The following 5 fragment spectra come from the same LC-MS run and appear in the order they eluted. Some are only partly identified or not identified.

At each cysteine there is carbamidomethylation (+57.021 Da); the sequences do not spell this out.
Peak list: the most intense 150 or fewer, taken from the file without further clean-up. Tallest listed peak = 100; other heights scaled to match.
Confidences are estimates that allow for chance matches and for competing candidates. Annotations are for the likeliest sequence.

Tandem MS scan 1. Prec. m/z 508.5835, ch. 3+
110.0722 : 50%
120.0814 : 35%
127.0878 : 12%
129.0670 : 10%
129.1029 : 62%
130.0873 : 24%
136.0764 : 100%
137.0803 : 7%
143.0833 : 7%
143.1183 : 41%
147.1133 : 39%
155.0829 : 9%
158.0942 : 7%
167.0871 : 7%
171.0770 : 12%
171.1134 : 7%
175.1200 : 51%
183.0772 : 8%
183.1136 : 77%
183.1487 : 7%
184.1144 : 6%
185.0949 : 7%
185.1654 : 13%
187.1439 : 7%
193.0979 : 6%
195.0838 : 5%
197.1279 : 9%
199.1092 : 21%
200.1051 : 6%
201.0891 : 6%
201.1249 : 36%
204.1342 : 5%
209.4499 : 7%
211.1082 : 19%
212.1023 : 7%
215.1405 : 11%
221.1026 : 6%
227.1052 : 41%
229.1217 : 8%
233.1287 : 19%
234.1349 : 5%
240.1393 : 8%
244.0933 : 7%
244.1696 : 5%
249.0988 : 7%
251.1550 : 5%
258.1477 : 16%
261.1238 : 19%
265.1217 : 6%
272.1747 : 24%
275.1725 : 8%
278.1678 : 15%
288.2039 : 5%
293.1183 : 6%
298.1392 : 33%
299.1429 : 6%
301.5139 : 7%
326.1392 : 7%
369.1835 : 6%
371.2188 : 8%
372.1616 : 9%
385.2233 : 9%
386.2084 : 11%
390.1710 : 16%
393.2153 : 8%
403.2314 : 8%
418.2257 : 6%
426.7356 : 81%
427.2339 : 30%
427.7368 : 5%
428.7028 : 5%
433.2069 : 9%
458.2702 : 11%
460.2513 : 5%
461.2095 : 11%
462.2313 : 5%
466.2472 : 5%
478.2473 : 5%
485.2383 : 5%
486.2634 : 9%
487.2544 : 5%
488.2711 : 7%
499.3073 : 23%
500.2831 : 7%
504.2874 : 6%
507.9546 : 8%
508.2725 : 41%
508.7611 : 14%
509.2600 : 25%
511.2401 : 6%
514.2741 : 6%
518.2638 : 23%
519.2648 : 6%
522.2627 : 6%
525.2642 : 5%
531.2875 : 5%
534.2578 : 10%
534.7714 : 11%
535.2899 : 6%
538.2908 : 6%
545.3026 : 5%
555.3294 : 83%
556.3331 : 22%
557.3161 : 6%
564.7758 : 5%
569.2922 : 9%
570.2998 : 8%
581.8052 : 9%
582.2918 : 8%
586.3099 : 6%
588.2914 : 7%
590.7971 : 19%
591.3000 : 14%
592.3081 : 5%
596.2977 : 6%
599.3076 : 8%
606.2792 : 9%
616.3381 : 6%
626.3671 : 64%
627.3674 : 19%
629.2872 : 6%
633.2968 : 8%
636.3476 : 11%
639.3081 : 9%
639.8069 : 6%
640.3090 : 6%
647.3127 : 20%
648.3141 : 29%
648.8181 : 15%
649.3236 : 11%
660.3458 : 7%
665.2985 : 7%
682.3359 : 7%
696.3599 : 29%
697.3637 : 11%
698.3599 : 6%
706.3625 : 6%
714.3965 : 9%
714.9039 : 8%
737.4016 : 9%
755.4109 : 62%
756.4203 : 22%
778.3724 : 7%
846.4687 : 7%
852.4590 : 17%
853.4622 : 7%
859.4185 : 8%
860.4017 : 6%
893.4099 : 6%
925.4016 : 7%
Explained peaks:
y1+ +K 147.1133
y2+ +Q 275.1725
y3+ +Q 403.2314
y4+ +D 518.2638
y5+ +E 647.3127
y7+ +DY 925.4016
y8++ +K(+14.02) 534.2578
y9++ +L 590.7971
y10++ +D 648.3141
b2+ +EV 229.1217
y1-H2O+ 129.1029
y1-NH3+ 130.0873
y2-NH3+ 258.1477
y3-H2O+ 385.2233
y3-NH3+ 386.2084
y5-H2O+ 629.2872
y9-H2O++ 581.8052
y9-NH3++ 582.2918
y10-H2O++ 639.3081
b2-H2O+ 211.1082
b3-H2O+ 326.1392
b6-H2O+ 696.3599
b7-H2O+ 859.4185
b7-NH3+ 860.4017
a2+ 201.1249
immonium Y 136.0764
immonium Y M+1 137.0803
y4+ M+1 519.2648
y9++ M+1 591.3000
y10-H2O++ M+1 639.8069
y10-H2O++ M+2 640.3090
y10++ M+1 648.8181
y10++ M+2 649.3236
b6-H2O+ M+1 697.3637
Proposed sequence: EVDLK(+14.02)DYEDQQK, 0.85
Order taken from the database: E1-V2, D6-Y7

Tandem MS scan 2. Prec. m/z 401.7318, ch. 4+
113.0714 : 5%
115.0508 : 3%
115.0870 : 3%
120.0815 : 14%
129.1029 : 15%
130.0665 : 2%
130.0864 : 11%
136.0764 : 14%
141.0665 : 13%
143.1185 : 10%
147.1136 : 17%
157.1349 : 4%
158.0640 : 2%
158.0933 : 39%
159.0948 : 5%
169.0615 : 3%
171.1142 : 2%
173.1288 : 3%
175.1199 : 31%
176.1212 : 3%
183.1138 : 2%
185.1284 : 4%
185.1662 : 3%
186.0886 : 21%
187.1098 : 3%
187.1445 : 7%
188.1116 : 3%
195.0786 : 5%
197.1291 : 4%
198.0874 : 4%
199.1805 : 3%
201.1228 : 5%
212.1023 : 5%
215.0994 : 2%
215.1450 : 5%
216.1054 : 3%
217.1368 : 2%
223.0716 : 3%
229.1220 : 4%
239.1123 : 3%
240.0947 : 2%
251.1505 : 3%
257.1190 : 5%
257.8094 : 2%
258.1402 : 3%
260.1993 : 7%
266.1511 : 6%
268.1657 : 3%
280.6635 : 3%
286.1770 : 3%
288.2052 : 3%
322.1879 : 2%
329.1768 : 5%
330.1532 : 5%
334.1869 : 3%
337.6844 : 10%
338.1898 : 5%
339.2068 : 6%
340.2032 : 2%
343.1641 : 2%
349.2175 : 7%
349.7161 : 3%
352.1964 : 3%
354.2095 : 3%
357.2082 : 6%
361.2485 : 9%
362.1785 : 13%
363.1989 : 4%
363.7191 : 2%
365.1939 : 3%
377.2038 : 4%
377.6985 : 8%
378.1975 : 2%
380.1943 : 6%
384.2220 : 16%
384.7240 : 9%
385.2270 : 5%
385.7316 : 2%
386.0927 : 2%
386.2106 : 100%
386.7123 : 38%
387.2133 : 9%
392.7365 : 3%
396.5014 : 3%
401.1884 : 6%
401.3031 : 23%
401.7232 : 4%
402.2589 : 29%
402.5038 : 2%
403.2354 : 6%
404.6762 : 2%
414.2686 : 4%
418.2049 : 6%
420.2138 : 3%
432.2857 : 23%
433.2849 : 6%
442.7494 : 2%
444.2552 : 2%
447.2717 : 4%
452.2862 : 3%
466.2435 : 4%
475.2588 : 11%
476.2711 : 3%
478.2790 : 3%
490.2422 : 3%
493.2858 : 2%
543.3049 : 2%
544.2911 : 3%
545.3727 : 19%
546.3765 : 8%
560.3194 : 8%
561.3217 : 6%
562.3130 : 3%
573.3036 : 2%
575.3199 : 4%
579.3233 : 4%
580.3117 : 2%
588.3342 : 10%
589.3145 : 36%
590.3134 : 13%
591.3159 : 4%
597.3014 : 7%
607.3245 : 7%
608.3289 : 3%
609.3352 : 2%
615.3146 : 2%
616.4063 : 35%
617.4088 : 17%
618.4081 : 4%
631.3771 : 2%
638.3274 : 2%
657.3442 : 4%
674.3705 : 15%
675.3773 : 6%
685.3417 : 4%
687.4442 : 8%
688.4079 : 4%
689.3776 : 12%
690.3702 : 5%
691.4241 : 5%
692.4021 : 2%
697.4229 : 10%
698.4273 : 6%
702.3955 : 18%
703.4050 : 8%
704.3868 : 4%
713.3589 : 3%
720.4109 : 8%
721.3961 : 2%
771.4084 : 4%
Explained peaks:
y1+ +R 175.1199
y3+ +QD 418.2049
y4+ +K(+14.02) 560.3194
y4++ 280.6635
y5+ +N 674.3705
y5++ 337.6844
y6+ +P 771.4084
y6++ 386.2106
y6+++ 257.8094
y7++ +I 442.7494
b3+ +ELH 380.1943
b4+ +I 493.2858
b5+ +N 607.3245
b6+ +L 720.4109
y1-NH3+ 158.0933
y5-NH3+ 657.3442
y5-NH3++ 329.1768
y6-H2O++ 377.2038
y6-NH3++ 377.6985
b3-H2O+ 362.1785
b5-H2O+ 589.3145
b6-H2O+ 702.3955
a3+ 352.1964
internal PN 212.1023
internal LH 251.1505
internal HIN 365.1939
internal LHIN 478.2790
internal PNK(+14.02)QD 597.3014
y1-NH3+ M+1 159.0948
y1+ M+1 176.1212
y6-NH3++ M+1 378.1975
y6++ M+1 386.7123
y6++ M+2 387.2133
y4+ M+1 561.3217
b5-H2O+ M+1 590.3134
b5-H2O+ M+2 591.3159
b5+ M+1 608.3289
b5+ M+2 609.3352
y5+ M+1 675.3773
b6-H2O+ M+1 703.4050
Proposed sequence: ELHINLIPNK(+14.02)QDR, 0.90
Order taken from the database: E1-H3, Q11-D12

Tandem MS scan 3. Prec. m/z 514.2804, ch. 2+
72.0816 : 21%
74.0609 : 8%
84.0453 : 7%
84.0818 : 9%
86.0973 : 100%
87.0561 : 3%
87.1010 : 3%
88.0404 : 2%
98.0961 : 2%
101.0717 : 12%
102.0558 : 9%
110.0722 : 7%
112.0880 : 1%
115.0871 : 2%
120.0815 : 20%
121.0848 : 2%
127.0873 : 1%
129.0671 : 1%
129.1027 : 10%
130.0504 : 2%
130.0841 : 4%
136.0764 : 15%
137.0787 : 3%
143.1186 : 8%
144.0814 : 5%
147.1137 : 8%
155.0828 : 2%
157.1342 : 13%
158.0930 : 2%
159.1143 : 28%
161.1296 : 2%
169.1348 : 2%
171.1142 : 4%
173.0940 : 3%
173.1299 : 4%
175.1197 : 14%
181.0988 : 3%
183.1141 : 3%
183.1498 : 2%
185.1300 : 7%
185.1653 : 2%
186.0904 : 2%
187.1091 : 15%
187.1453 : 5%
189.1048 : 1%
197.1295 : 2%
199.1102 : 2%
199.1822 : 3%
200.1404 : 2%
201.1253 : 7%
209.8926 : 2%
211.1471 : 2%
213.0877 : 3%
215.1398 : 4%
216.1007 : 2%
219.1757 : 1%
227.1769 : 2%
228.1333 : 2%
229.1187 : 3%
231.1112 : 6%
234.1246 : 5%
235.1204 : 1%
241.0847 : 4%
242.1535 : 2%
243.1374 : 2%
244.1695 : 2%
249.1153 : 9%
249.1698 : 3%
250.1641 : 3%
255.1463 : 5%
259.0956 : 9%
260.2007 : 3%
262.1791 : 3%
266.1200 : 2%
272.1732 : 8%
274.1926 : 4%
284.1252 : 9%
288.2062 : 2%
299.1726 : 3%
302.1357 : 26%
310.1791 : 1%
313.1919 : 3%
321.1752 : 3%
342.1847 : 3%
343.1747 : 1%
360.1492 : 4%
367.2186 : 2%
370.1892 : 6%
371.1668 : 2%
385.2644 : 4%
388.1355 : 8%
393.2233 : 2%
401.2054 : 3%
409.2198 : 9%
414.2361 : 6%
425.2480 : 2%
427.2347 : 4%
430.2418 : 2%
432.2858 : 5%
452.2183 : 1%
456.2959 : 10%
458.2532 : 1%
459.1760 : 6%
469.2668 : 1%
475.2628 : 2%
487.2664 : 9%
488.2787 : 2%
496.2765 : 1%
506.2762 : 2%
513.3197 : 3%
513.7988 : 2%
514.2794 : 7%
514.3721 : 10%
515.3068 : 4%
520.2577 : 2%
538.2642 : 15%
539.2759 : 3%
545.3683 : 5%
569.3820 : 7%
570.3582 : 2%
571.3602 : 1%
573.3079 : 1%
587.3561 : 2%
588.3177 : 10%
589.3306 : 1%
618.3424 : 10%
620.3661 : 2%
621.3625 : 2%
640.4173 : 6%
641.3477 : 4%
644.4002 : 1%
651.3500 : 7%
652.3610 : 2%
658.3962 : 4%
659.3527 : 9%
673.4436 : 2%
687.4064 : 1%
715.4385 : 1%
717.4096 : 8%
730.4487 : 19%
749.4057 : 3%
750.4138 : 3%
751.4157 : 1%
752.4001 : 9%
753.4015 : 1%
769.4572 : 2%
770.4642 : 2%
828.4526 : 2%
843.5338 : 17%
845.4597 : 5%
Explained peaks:
y1+ +R 175.1197
y2+ +P 272.1732
y3+ +L 385.2644
y4+ +A 456.2959
y5+ +L 569.3820
y6+ +A 640.4173
y7+ +E 769.4572
b1+ +(+27.99)-T 130.0504
b2+ +E 259.0956
b3+ +E 388.1355
b4+ +A 459.1760
y1-NH3+ 158.0930
y2-NH3+ 255.1463
b2-H2O+ 241.0847
a1+ 102.0558
p++ 514.2794
immonium T 74.0609
immonium E-H2O 84.0453
immonium L/I 86.0973
immonium R-NH3 112.0880
immonium L/I M+1 87.1010
y7+ M+1 770.4642
Proposed sequence: (+27.99)-TEEALALPR, 0.75

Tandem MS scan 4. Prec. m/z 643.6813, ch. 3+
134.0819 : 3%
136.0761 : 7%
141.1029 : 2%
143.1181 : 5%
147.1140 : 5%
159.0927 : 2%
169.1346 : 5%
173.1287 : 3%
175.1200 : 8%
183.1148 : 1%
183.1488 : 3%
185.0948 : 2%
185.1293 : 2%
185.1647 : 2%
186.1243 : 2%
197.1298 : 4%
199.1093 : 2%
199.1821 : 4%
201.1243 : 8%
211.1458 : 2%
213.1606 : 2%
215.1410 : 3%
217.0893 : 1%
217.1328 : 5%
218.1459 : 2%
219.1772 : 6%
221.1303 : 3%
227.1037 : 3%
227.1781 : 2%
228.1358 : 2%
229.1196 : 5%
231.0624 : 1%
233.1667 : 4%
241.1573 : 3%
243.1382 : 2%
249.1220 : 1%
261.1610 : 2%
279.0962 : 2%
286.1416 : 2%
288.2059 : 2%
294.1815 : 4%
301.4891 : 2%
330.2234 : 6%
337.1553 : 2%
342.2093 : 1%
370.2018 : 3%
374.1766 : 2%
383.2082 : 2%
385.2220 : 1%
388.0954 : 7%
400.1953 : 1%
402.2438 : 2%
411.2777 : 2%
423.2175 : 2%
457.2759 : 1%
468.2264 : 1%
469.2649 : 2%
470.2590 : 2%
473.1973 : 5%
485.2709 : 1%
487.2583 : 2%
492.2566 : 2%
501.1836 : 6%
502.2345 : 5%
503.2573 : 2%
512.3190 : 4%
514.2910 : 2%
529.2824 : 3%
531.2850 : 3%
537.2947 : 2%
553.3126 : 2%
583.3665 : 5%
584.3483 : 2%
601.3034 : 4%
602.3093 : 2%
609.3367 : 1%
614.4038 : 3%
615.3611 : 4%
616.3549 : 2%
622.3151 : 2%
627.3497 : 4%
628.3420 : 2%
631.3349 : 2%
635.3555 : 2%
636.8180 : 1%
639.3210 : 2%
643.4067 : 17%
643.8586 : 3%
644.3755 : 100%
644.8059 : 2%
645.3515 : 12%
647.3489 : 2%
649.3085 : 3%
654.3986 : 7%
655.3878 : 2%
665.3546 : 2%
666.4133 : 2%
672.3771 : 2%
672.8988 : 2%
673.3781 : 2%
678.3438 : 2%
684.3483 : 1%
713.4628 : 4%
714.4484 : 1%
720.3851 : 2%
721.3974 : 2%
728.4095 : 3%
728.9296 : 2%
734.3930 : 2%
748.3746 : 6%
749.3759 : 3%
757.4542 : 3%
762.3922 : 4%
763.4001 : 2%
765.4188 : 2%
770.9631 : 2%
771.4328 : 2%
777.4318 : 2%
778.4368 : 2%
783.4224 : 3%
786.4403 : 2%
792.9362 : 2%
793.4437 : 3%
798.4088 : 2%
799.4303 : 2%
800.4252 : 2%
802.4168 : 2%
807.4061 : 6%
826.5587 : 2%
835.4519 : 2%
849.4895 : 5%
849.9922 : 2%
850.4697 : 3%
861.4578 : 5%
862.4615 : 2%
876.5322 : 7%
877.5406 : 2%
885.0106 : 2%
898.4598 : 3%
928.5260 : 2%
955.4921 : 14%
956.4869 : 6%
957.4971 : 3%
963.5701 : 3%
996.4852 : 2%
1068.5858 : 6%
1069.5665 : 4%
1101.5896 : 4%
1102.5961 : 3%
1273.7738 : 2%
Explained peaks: none made
Proposed sequence: no peptide assigned

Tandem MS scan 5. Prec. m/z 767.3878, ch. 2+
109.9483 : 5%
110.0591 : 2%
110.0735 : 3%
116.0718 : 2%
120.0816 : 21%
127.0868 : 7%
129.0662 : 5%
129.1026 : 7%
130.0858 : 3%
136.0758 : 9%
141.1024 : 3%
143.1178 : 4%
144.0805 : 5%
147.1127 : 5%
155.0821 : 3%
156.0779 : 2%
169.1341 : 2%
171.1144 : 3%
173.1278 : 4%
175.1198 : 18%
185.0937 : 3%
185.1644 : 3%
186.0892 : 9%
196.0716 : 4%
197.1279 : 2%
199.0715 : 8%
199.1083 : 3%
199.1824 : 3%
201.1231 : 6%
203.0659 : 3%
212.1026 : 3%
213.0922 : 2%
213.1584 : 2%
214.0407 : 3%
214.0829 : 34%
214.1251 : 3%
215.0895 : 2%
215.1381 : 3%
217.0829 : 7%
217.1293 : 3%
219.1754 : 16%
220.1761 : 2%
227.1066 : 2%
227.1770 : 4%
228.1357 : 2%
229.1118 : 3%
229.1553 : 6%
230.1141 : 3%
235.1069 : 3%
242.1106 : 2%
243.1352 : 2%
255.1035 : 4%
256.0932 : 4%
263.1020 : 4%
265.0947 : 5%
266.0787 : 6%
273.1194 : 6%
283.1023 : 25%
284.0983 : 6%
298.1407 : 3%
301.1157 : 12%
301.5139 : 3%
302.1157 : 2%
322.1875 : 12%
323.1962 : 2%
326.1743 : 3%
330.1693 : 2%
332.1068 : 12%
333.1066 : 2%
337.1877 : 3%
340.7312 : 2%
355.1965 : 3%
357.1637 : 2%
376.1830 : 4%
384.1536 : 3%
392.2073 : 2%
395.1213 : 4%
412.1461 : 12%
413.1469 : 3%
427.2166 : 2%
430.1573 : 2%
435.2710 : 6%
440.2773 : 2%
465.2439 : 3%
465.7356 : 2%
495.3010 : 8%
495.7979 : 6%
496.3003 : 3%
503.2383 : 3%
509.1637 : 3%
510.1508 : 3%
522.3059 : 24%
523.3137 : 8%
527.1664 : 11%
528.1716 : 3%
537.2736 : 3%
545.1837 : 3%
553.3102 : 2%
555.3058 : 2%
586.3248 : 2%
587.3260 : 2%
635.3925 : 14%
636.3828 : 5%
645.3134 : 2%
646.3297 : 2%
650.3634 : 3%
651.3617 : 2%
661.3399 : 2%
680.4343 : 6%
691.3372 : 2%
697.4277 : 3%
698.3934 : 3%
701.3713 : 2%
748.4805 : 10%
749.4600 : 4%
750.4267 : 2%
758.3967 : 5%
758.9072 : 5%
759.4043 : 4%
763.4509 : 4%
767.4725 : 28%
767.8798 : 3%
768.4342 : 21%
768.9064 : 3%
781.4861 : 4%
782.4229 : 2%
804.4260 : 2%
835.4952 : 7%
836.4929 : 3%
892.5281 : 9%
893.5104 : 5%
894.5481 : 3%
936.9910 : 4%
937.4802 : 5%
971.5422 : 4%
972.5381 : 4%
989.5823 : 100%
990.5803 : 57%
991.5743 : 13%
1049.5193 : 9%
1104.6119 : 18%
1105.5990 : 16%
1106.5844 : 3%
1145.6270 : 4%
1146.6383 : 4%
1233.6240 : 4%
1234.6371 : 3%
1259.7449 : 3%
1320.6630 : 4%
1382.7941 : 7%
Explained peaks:
y1+ +R 175.1198
y2+ +F 322.1875
y3+ +L 435.2710
y4+ +S 522.3059
y5+ +L 635.3925
y6+ +L 748.4805
y7+ +S 835.4952
y8+ +G 892.5281
y9+ +P 989.5823
y9++ 495.3010
y10+ +D 1104.6119
y11+ +E 1233.6240
y12+ +S 1320.6630
b2+ +(+27.99)-GQ 214.0829
b3+ +S 301.1157
b4+ +E 430.1573
b5+ +D 545.1837
y9-NH3+ 972.5381
b2-H2O+ 196.0716
b3-H2O+ 283.1023
b4-H2O+ 412.1461
b5-H2O+ 527.1664
a2+ 186.0892
a3+ 273.1194
internal PG-CO 127.0868
internal PG 155.0821
internal SL-CO 173.1278
internal SE-H2O 199.0715
internal LL-CO 199.1824
internal SL 201.1231
internal SE 217.0829
internal LL 227.1770
internal PGSL 355.1965
immonium F 120.0816
b3+ M+1 302.1157
b4-H2O+ M+1 413.1469
y9++ M+1 495.7979
y9++ M+2 496.3003
y4+ M+1 523.3137
b5-H2O+ M+1 528.1716
y7+ M+1 836.4929
y9+ M+1 990.5803
y11+ M+1 1234.6371
Proposed sequence: (+27.99)-GQSEDPGSLLSLFR, 0.85
Order taken from the database: G1-Q2

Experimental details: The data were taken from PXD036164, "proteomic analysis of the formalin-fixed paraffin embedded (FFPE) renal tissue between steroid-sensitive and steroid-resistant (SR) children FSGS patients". Origin (species): Homo sapiens. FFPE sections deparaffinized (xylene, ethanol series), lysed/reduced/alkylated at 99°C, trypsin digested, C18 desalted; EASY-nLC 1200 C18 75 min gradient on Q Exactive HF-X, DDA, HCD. Experimental condition: material: kidney biopsy, formalin-fixed paraffin-embedded; clinical group: focal segmental glomerulosclerosis (children). Digestion was done with trypsin. Note that fragmentation was by HCD.